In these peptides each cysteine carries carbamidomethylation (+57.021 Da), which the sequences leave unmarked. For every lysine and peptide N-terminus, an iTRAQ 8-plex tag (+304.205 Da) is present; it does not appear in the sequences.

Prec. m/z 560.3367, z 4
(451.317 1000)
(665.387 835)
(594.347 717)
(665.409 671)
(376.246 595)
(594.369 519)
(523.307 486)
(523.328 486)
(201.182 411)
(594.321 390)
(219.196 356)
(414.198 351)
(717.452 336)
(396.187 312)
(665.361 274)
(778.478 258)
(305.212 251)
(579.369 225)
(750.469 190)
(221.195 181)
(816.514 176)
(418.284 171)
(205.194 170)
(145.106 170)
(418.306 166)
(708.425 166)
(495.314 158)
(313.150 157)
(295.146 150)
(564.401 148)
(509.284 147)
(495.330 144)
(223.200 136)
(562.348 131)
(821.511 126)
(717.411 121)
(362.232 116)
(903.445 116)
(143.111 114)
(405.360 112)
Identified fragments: 451.32 [y1 +K], 579.37 [y2 +Q], 708.43 [y3 +E], 821.51 [y4 +L], 376.25 [b1 +A], 523.33 [b2 +F], 594.35 [b3 +A], 665.39 [b4 +A], 778.48 [b5 +I], 562.35 [y2-NH3], 495.33 [a2], 313.15 [internal PTN], 414.20 [internal PTNT], 305.21 [cleaved tag]
Proposed sequence: AFAAIPTNTLLLEQK, high
Molecular formula: C89[13C]14H172N24[15N]2O28
Calculated mass: 2237.3245 Da
Matched intensity: 46%
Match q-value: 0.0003
From protein: Muscular LMNA interacting protein (MLIP, A0ABI7Y3B9)
Species: Felis catus
Measured neutral mass: 2237.318 Da
Residues the ladder does not order: P6-L11

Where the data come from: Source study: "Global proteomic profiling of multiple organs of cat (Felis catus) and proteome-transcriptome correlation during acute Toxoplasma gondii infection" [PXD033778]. The sample analysed here came from Felis catus. Sample conditions: time: 7 days post-infection. Digestion enzyme: trypsin. MS instrument: TripleTOF 5600.